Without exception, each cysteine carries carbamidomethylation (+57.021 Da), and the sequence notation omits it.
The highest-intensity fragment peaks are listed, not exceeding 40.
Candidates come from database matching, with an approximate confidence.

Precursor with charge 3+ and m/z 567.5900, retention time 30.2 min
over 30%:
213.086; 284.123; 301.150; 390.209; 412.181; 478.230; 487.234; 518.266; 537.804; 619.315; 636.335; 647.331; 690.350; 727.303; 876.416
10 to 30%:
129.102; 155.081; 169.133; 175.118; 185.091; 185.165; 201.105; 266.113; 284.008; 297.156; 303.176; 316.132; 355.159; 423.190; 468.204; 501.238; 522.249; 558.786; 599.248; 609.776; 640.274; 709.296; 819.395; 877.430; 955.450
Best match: DPAQPMSPGEATQSGAR via the M+1 peak, probability 90%
Formula: C68H110N22O27S; Calculated mass: 1698.7631 Da; Explained intensity: 74%; Bond coverage: 13 of 16; Source protein: Myb-binding protein 1A (MYBBP1A, Q9BQG0); Protein's organism: Homo sapiens; Measured neutral mass: 1699.748 Da (M+1 peak); Order not shown by the fragments: D1-P2, P5-M6, G15-A16
Fragment assignments:
b4 412.181
b3 284.123
y4 390.209
y6 619.315
y5 518.266
y7 690.350
y10-H2O²⁺ 478.230
b7 727.303
b2 213.086
y9 876.416
y10²⁺ 487.234
internal ATQ 301.150
internal PAQ 297.156
y3 303.176
internal PMS 316.132
internal PG 155.081
b7-H2O 709.296
a2 185.091
y1 175.118
y5-NH3 501.238
y10-H2O 955.450
internal PGEA 355.159
b3-H2O 266.113
y8 819.395
b6 640.274
internal PMSPGE 599.248

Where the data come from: Sample: Homo sapiens. Proteolysis was carried out with trypsin. Spectra were acquired by HCD fragmentation.